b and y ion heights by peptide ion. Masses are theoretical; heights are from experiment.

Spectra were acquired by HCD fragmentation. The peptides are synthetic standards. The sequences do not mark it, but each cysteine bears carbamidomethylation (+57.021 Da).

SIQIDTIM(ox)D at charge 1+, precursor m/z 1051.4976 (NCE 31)
201.123 28 b(2)
281.080 76 y(2)
329.182 100 b(3)
394.164 17 y(3)
442.266 20 b(4)
557.293 7 b(5)
610.239 4 y(5)
658.341 22 b(6)

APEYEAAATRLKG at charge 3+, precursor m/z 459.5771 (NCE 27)
169.097 35 b(2)
204.134 6 y(2)
298.140 12 b(3)
323.206 12 y(6)^2
358.724 18 y(7)^2
394.243 24 y(8)^2
458.764 29 y(9)^2
540.296 82 y(10)^2
574.367 24 y(5)
590.246 18 b(5)
604.817 100 y(11)^2
645.404 35 y(6)
653.344 53 y(12)^2
661.283 18 b(6)
716.441 24 y(7)
787.478 24 y(8)
916.521 12 y(9)

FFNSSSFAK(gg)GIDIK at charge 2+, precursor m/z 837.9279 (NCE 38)
147.113 71 y(1)
260.197 88 y(2)
295.144 84 b(2)
375.224 58 y(3)
409.187 23 b(3)
488.308 17 y(4)
545.329 100 y(5)
787.467 69 y(6)
858.504 58 y(7)
1005.573 20 y(8)
1092.605 29 y(9)
1179.637 33 y(10)
1266.669 23 y(11)

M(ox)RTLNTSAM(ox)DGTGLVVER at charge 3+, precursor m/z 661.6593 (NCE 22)
175.119 8 y(1)
304.162 21 y(2)
367.187 11 b(6)^2
387.229 4 y(7)^2
403.230 45 y(3)
405.191 2 b(3)
410.703 11 b(7)^2
446.221 19 b(8)^2
473.254 4 y(9)^2
502.298 46 y(4)
518.276 12 b(4)
519.739 28 b(9)^2
546.771 53 y(10)^2
577.252 33 b(10)^2
582.290 25 y(11)^2
605.763 20 b(11)^2
615.382 19 y(5)
625.806 7 y(12)^2
632.318 24 b(5)
656.287 39 b(12)^2
672.404 100 y(6)
684.798 13 b(13)^2
733.366 25 b(6)
741.340 20 b(14)^2
773.452 29 y(7)
790.874 13 b(15)^2
820.398 39 b(7)
830.473 44 y(8)
840.417 5 y(16)^2
891.435 74 b(8)
904.930 3 b(17)^2
945.500 65 y(9)
1038.471 10 b(9)
1092.535 34 y(10)
1153.498 4 b(10)
1163.573 11 y(11)
1210.519 3 b(11)

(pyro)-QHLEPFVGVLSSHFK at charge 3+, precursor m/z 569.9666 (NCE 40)
147.113 5 y(1)
249.098 48 b(2)
294.181 12 y(2)
359.698 2 y(6)^2
362.182 40 b(3)
431.240 18 y(3)
491.225 100 b(4)
518.272 12 y(4)
588.278 26 b(5)
605.304 36 y(5)
718.388 29 y(6)
735.346 26 b(6)
817.457 3 y(7)
834.414 5 b(7)
874.478 24 y(8)
891.436 14 b(8)
973.547 4 y(9)

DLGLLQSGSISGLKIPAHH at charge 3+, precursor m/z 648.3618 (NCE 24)
156.077 17 y(1)
229.118 16 b(2)
286.140 44 b(3)
399.224 31 b(4)
461.226 8 y(4)
480.275 1 y(9)^2
512.308 14 b(5)
574.310 3 y(5)
580.333 2 y(11)^2
608.844 16 y(12)^2
640.366 4 b(6)
652.359 43 y(13)^2
702.405 2 y(6)
716.389 63 y(14)^2
727.398 3 b(7)
772.931 100 y(15)^2
829.473 9 y(16)^2
857.984 54 y(17)^2
894.504 2 b(18)^2
959.542 2 y(9)

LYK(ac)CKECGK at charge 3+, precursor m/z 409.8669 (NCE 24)
147.113 1 y(1)
204.134 2 y(2)
277.155 3 b(2)
364.165 3 y(3)
391.170 4 y(6)^2
447.260 1 b(3)
476.223 67 y(7)^2
493.208 3 y(4)
557.755 100 y(8)^2
621.302 2 y(5)
781.333 8 y(6)

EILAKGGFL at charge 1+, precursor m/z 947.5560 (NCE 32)
243.134 77 b(2)
356.218 77 b(3)
393.213 2 y(4)
427.255 32 b(4)
521.308 100 y(5)
555.350 6 b(5)
592.345 53 y(6)
612.372 27 b(6)
669.393 24 b(7)
705.429 24 y(7)
816.461 18 b(8)

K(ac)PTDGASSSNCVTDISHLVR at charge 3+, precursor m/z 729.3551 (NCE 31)
175.119 14 y(1)
268.166 14 b(2)
274.187 6 y(2)
306.185 4 y(5)^2
362.727 5 y(6)^2
387.271 7 y(3)
470.764 15 y(8)^2
484.240 12 b(4)
494.223 6 b(10)^2
524.330 11 y(4)
574.238 18 b(11)^2
611.362 42 y(5)
612.299 13 b(6)
699.331 7 b(7)
724.446 31 y(6)
786.363 4 b(8)
787.883 4 y(14)^2
839.473 39 y(7)
909.426 5 y(17)^2
940.521 100 y(8)
959.950 12 y(18)^2
987.438 16 b(10)
1008.476 21 y(19)^2
1039.589 27 y(9)
1199.620 17 y(10)

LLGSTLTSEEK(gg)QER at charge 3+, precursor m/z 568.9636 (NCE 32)
175.119 11 y(1)
227.175 24 b(2)
284.197 3 b(3)
304.162 11 y(2)
432.220 13 y(3)
472.277 2 b(5)
510.241 6 y(7)^2
560.765 13 y(8)^2
617.307 7 y(9)^2
667.831 4 y(10)^2
674.358 21 y(4)
711.347 6 y(11)^2
739.858 16 y(12)^2
796.400 10 y(13)^2
803.401 29 y(5)
932.443 30 y(6)
1019.475 90 y(7)
1120.523 100 y(8)
1233.607 14 y(9)
1334.655 3 y(10)

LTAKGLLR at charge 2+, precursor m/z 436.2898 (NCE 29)
175.119 18 y(1)
215.139 21 b(2)
288.203 4 y(2)
293.705 24 y(5)^2
329.224 38 y(6)^2
379.748 87 y(7)^2
401.287 5 y(3)
414.271 5 b(4)
458.309 98 y(4)
471.293 2 b(5)
584.377 2 b(6)
586.404 51 y(5)
657.441 100 y(6)
697.461 2 b(7)
758.488 31 y(7)